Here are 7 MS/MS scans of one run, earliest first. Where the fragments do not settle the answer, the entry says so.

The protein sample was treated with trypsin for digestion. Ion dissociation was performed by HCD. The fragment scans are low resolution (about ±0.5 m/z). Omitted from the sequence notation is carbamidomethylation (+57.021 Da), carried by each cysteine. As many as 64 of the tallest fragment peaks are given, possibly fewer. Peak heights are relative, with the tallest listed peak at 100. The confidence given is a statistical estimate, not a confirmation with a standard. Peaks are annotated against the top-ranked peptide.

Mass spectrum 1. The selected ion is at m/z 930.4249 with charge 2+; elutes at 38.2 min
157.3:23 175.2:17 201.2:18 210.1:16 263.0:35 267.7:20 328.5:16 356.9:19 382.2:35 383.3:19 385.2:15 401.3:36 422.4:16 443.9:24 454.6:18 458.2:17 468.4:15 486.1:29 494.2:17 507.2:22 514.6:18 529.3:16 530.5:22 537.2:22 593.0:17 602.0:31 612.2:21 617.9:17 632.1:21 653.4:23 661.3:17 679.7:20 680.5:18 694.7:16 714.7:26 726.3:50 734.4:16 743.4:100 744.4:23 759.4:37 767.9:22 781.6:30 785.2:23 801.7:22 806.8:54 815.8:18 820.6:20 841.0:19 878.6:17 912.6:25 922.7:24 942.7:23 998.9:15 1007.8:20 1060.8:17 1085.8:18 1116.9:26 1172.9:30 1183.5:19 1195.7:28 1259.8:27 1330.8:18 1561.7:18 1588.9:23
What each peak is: 175.2 is y1 +R; 743.4 is y6; 942.7 is y8 +QA; 1172.9 is y10 +N[+0.9840]D; 1259.8 is y11 +S; 1330.8 is y12 +A; 401.3 is b4; 530.5 is b5 +E; 1588.9 is b15; 157.3 is a2 or y1-H2O; 529.3 is y4-H2O or y9++; 744.4 is y6 13C
Sequence: LAESEASN[+0.9840]DQAPVQM[+15.9949]PR 90%
Bond coverage: 8 of 16
Residues whose order the peaks leave open: L1-S4, N8-D9, Q10-A11, P12-M15

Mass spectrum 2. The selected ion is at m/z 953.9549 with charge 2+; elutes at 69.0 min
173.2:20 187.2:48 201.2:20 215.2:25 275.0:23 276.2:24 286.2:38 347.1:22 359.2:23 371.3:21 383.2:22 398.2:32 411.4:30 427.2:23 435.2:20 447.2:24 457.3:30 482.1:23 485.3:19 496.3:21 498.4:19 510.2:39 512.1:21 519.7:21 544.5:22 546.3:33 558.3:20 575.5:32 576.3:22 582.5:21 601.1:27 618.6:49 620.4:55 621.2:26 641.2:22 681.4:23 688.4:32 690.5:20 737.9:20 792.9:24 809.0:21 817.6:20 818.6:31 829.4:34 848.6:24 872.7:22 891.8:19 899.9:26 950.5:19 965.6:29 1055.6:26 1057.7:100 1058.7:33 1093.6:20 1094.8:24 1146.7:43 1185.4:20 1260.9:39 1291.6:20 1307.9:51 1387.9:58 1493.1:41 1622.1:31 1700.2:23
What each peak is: 575.5 is y5; 688.4 is y6 +I; 817.6 is y7 +E; 1093.6 is y9 +EF; 1307.9 is y11 +N[+0.9840]V; 1493.1 is y13 +GQ; 1622.1 is y14 +E; 215.2 is b2 +TL; 286.2 is b3 +A; 582.5 is b6-H2O; 187.2 is a2
Sequence: TLAEGQN[+0.9840]VEFEIQDGQK 70% or TLAEGQNVEFEIQ[+0.9840]DGQK 15% or TLAEGQ[+0.9840]NVEFEIQDGQK 10%
The peaks do not settle the modification site.

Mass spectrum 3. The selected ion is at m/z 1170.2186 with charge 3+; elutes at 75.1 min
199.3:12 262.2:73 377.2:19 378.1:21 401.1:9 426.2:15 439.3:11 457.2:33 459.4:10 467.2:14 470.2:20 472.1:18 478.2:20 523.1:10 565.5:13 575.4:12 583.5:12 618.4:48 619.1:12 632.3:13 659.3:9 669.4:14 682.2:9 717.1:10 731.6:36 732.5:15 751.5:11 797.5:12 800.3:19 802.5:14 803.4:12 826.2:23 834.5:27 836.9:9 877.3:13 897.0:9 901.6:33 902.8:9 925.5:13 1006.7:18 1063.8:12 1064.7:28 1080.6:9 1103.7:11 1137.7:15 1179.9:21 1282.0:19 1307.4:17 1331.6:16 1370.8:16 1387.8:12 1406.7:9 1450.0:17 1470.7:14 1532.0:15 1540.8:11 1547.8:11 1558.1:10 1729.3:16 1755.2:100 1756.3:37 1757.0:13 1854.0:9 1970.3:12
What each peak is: no assignments
Sequence: unidentified

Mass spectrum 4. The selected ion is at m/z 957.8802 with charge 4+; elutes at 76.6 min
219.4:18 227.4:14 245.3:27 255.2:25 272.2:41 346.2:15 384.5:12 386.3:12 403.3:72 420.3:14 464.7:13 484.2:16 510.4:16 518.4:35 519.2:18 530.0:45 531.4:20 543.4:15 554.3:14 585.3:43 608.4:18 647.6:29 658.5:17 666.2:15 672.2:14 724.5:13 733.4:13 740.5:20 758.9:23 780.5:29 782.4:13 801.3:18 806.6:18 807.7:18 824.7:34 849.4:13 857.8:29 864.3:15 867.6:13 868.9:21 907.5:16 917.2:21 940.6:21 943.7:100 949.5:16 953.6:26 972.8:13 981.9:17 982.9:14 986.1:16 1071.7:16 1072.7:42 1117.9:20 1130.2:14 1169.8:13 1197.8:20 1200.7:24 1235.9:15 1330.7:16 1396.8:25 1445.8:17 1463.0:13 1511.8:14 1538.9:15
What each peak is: no assignments
Sequence: no reliable match

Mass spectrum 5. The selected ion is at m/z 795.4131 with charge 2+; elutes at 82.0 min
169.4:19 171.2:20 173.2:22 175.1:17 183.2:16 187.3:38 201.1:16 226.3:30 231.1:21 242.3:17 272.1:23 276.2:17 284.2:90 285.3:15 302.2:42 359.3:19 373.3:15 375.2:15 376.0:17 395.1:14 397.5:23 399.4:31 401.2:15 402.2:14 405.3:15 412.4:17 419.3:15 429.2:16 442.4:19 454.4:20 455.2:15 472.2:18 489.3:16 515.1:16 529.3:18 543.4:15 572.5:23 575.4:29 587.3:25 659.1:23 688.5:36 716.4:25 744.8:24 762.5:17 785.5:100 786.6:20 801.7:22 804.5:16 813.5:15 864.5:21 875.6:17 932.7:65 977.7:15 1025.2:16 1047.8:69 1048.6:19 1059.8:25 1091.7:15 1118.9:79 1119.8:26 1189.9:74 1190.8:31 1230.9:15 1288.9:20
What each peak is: 175.1 is y1 +R; 359.3 is y3 +AL; 587.3 is y5 +VE; 688.5 is y6 +T; 785.5 is y7 +P; 932.7 is y8 +F; 1047.8 is y9 +D; 1118.9 is y10 +A; 1189.9 is y11 +A; 1288.9 is y12 +V; 173.2 is b2 +AT; 302.2 is b3 +E; 401.2 is b4 +V; 472.2 is b5 +A; 543.4 is b6 +A; 284.2 is b3-H2O; 454.4 is b5-H2O; 373.3 is a4; 1048.6 is y9 13C; 1119.8 is y10 13C; 1190.8 is y11 13C
Sequence: ATEVAADFPTVEALR 99%
Bond coverage: 11 of 14
Specificity: one end was not made by the enzyme
Residues whose order the peaks leave open: A1-T2, V11-E12, A13-L14

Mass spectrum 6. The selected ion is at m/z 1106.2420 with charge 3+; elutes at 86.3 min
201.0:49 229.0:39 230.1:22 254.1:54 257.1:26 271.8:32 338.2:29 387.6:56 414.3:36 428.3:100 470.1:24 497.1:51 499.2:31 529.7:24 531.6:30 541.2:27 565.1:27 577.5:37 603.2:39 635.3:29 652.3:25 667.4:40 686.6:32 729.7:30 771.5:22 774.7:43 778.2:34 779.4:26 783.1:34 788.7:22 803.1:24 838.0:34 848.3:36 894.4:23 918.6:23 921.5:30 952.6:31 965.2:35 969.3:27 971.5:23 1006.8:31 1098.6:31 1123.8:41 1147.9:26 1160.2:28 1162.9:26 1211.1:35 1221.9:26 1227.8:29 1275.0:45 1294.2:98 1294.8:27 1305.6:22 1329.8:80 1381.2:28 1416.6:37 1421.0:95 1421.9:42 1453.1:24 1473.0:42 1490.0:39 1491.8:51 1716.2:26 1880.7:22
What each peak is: no assignments
Sequence: no confident match

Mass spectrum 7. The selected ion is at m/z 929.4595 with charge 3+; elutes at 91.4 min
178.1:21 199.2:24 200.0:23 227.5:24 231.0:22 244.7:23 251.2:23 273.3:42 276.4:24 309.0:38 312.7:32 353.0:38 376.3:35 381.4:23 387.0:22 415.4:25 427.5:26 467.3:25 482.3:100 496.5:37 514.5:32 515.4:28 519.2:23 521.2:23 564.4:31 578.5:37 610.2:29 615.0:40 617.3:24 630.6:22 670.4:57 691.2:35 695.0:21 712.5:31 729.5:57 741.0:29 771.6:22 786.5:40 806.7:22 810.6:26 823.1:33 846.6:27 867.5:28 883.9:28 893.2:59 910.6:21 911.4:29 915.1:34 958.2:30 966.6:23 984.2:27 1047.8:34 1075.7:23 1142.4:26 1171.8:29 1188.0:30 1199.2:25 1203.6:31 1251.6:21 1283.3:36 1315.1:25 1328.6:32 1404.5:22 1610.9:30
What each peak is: no assignments
Sequence: no reliable match